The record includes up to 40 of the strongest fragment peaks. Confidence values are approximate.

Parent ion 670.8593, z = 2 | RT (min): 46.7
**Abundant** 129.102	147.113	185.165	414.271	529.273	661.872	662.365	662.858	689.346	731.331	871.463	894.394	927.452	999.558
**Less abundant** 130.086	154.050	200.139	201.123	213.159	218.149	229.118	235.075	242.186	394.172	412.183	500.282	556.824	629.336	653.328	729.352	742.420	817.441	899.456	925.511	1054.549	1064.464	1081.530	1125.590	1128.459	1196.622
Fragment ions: 129.102 (y1-H2O+) | 130.086 (y1-NH3+) | 147.113 (y1+) | 242.186 (y2-H2O+) | 414.271 (y4+) | 729.352 (b6+) | 899.456 (a8+) | 927.452 (b8+) | 1081.530 (b10+)
Likeliest peptide: NRSEELPTPGLK 0.90
Precursor mass error: -4.1 ppm | Share of listed intensity explained: 25% | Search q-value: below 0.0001
Likely interfering peptide: VLSM(ox)YSDPEQR (2+), giving 213.159 (b2+) | 529.273 (y4+) | 731.331 (y6+) | 894.394 (y7+) | 1128.459 (y9+)

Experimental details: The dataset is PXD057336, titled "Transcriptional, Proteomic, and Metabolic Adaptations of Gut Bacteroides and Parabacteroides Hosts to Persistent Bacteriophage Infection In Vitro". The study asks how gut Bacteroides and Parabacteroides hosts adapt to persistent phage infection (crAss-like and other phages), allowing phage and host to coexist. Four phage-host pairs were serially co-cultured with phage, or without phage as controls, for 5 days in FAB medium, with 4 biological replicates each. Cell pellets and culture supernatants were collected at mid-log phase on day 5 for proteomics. Digestion protease: trypsin. The spectra come from Orbitrap Exploris 480, and fragmentation was by HCD.